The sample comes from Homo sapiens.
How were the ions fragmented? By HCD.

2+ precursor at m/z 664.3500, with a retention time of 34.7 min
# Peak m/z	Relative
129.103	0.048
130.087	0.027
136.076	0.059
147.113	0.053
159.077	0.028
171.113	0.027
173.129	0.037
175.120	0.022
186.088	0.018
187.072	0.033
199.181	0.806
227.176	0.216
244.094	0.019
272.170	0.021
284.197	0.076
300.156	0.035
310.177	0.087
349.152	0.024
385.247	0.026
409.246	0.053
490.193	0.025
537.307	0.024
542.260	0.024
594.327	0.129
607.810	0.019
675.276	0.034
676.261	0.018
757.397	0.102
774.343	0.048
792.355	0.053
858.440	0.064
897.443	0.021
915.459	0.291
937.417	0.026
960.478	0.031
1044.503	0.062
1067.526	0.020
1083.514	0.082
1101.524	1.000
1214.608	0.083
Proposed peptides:
  IIGEGTYGQVYK | 0.99
Mods: none; Chemical formula: C61H94N14O19; Backbone bonds with an ion: 11 of 11; Neutral mass: 1326.685 Da
Annotated peaks:
- y1-H2O, 129.103
- y1-NH3, 130.087
- imm Y, 136.076
- y1, 147.113
- GT internal, 159.077
- IG internal, 171.113
- GQ internal, 186.088
- GE internal, 187.072
- a2, 199.181
- b2, 227.176
- GEG internal, 244.094
- b3, 284.197
- IGE internal, 300.156
- y2, 310.177
- YGQ internal, 349.152
- y3, 409.246
- y4, 537.307
- y10-H2O²⁺, 542.260
- y5, 594.327
- y11²⁺, 607.810
- y6, 757.397
- y7, 858.440
- y8-H2O, 897.443
- y8, 915.459
- y9, 1044.503
- y10-H2O, 1083.514
- y10, 1101.524
- y11, 1214.608